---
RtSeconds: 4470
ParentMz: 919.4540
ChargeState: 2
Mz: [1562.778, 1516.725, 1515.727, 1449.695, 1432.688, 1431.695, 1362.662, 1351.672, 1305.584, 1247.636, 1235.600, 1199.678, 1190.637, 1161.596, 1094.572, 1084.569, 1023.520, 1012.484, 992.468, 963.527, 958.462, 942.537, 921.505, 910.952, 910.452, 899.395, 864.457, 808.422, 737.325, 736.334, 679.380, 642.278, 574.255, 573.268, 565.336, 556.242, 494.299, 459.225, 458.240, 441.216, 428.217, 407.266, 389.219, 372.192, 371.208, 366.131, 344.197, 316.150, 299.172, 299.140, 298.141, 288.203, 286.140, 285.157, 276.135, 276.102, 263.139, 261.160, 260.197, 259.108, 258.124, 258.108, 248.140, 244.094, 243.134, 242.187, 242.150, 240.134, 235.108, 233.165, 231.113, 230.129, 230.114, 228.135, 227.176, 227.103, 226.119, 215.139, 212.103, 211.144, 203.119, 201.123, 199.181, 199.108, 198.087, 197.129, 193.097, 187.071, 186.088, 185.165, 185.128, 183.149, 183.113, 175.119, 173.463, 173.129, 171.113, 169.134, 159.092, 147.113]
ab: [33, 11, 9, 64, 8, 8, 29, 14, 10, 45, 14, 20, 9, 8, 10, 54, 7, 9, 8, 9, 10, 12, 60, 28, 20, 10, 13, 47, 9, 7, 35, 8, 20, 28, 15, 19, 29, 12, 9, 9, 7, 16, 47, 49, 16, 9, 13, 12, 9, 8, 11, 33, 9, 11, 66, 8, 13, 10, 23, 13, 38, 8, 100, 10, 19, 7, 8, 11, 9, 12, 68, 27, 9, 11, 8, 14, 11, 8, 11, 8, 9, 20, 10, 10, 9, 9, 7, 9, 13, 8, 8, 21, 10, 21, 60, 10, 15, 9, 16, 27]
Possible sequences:
- QFLSDYYLENASFLK 0.99
Mods: none
Calculated mass: 1836.8934 Da
Precursor error: +0.0 ppm
Share of listed intensity explained: 61%
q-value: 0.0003
Observed mass: 1836.893 Da
Residues the ladder does not order: Q1-F2
Ion assignments: 147.113 y1, 260.197 y2, 407.266 y3, 494.299 y4, 565.336 y5, 679.380 y6, 808.422 y7, 921.505 y8, 1084.569 y9, 1247.636 y10, 1362.662 y11, 1449.695 y12, 1562.778 y13, 276.135 b2, 389.219 b3, 242.187 y2-H2O, 1431.695 y12-H2O, 258.124 b2-H2O, 259.108 b2-NH3, 371.208 b3-H2O, 372.192 b3-NH3, 458.240 b4-H2O, 459.225 b4-NH3, 573.268 b5-H2O, 574.255 b5-NH3, 736.334 b6-H2O, 899.395 b7-H2O, 1012.484 b8-H2O, 248.140 a2, 910.452 prec-H2O++, 173.129 internal LS-CO, 183.113 internal LS-H2O, 186.088 internal NA, 201.123 internal LS, 215.139 internal LE-CO, 233.165 internal FL-CO, 235.108 internal SF, 243.134 internal LE, 244.094 internal EN, 261.160 internal FL, 298.141 internal LSD-H2O, 316.150 internal LSD, 366.131 internal SDY, 428.217 internal LENA, 910.952 prec-H2O++ M+1, 1432.688 y12-H2O M+1

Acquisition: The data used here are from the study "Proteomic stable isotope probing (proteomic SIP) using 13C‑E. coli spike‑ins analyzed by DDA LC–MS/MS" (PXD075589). Experimental condition: organism: mouse gut microbiome with Escherichia coli spike-in; material: feces peptides spiked with E. coli peptides; treatment: 13C-labeled E. coli peptide spike-in; dose: 2 atom% 13C. The protease used was trypsin. Acquisition: HCD on Orbitrap Fusion.